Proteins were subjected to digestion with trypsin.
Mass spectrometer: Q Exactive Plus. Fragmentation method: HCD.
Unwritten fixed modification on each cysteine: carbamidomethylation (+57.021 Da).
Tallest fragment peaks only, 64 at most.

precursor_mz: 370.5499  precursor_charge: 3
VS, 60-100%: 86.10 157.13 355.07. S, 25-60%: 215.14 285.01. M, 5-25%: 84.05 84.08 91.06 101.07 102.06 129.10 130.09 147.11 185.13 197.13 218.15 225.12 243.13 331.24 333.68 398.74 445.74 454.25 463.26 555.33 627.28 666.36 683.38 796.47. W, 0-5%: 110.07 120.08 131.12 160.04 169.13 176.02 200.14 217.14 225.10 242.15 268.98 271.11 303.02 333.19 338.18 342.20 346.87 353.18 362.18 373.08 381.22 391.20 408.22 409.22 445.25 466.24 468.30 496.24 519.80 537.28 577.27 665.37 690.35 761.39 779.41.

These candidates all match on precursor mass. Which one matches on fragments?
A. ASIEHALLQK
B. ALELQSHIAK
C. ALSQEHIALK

Answer: B
b and y ions matched: 2 for A, 13 for B and 6 for C.

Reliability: 99%
Fragment ions: 84.05 E-H2O immonium | 84.08 K-NH3 immonium | 86.10 L/I immonium | 101.07 Q immonium | 102.06 E immonium | 110.07 H immonium | 129.10 y1-H2O+ | 130.09 y1-NH3+ | 147.11 y1+ | 157.13 a2+ | 185.13 b2+ | 200.14 y2-H2O+ | 215.14 internal-LE-CO | 218.15 y2+ | 225.10 internal-SH | 225.12 internal-LE-H2O | 242.15 internal-LQ | 243.13 internal-LE | 331.24 y3+ | 333.19 y6-H2O++ | 333.68 y6-NH3++ | 338.18 internal-SHI | 342.20 y6++ | 346.87 y9+++ | 398.74 y7++ | 409.22 internal-SHIA | 454.25 y8-H2O++ | 463.26 y8++ | 466.24 internal-LQSH | 468.30 y4+ | 519.80 y9++ | 555.33 y5+ | 665.37 y6-H2O+ | 666.36 y6-NH3+ | 683.38 y6+ | 761.39 b7-H2O+ | 779.41 b7+ | 796.47 y7+